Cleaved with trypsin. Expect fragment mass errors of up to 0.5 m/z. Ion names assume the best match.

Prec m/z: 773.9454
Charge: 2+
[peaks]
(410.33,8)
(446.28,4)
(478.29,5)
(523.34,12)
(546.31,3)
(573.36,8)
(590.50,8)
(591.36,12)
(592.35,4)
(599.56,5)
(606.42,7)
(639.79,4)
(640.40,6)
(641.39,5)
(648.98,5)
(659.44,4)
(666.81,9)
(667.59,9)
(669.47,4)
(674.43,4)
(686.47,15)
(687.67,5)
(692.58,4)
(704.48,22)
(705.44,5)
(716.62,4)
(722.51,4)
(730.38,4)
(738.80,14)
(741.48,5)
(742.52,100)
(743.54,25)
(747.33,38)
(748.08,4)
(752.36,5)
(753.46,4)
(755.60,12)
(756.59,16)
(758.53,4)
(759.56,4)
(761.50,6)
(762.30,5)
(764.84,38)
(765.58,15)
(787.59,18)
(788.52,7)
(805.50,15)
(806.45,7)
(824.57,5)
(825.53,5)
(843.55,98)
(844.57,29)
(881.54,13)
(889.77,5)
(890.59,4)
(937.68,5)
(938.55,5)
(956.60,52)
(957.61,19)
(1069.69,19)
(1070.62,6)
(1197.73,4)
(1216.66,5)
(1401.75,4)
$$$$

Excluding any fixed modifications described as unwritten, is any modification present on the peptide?
No.

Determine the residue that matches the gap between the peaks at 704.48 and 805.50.
Gap of 101.02 observed, consistent with residue mass 101.05 for threonine (T).

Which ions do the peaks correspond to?
y7 = 742.52; y8 +T = 843.55; y9 +L = 956.60; y10 +L = 1069.69; y11 +Q = 1197.73; y11++ = 599.56; y12++ +V = 648.98; y13++ +S = 692.58; b4 = 478.29; b5 +L = 591.36; b6 +L = 704.48; b7 +T = 805.50; b11 = 1216.66; y8-H2O = 825.53; b5-H2O = 573.36; b6-H2O = 686.47; b7-H2O = 787.59; prec-H2O++ = 764.84; b5 isotope = 592.35; b6 isotope = 705.44; y7 isotope = 743.54; b7 isotope = 806.45; y8 isotope = 844.57; y9 isotope = 957.61; y10 isotope = 1070.62

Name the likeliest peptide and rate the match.
YSVQLLTPSNILAK
ID confidence: 99%

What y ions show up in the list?
y7, y8, y9, y10, y11, y12 and y13.